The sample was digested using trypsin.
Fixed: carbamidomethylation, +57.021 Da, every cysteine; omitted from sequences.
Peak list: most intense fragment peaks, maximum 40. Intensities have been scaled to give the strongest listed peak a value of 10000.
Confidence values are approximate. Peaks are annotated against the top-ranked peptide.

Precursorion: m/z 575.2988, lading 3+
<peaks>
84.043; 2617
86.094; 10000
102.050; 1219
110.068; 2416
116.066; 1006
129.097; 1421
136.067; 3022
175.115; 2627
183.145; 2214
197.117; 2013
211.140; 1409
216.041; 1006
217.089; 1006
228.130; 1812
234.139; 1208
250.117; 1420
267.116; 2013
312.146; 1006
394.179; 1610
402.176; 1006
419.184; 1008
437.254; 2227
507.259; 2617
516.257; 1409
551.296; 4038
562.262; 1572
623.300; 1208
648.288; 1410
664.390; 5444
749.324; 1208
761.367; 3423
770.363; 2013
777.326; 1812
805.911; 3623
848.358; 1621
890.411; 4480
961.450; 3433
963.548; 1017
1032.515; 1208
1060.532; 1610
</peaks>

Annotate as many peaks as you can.
84.043 [imm. E-H2O], 86.094 [imm. L/I], 175.115 [y1], 228.130 [b3], 437.254 [y3], 551.296 [y4], 664.390 [y5], 761.367 [b7], 805.911 [y14++], 890.411 [b8], 961.450 [b9], 963.548 [y8], 1032.515 [a10], 1060.532 [b10]

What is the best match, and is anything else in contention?
IGGDRFDEAVINYVR
Estimated confidence: firm

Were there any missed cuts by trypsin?
Count: 1. Location: after R5.

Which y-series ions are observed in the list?
y1, y3, y4, y5, y8 and y14.

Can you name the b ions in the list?
b3, b7, b8, b9 and b10.

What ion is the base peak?
The signal at m/z 86.094 corresponds to imm. L/I, namely the immonium ion of leucine or isoleucine.